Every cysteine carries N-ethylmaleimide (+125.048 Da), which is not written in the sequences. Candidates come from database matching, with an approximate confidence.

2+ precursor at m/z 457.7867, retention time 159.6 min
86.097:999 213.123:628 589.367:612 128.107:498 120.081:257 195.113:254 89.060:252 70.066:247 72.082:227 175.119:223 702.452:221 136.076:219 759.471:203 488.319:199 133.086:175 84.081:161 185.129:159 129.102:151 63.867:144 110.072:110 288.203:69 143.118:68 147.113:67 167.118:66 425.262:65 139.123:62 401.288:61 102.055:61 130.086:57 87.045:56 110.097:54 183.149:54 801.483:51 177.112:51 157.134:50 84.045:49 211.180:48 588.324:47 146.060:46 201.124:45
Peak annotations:
ion	m/z
imm(L/I)	86.097
a1+	128.107
y1+	175.119
a2+	185.129
b2-H2O+	195.113
int. SL	201.124
b2+	213.123
y2+	288.203
y3+	401.288
y4+	488.319
y5+	589.367
y6+	702.452
y7+	759.471
Ranking:
#1 [Acetyl]-LGITSLIR - 85%
Modified residues: acetylation on the N-terminus
Formula: C41H75N11O12
Calculated monoisotopic mass: 913.5597 Da
Precursor mass error: -0.9 ppm
Share of listed intensity explained: 59%
Cleavages seen: 7 of 7
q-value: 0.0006

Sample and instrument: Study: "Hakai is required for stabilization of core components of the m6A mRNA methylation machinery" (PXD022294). In terms of species, the sample is from Drosophila melanogaster. Conditions of this sample: strain: S2R+; material: cells; genotype: control knockdown (lacZ dsRNA). Enzyme: trypsin. Instrument and fragmentation method: Q Exactive Plus, HCD.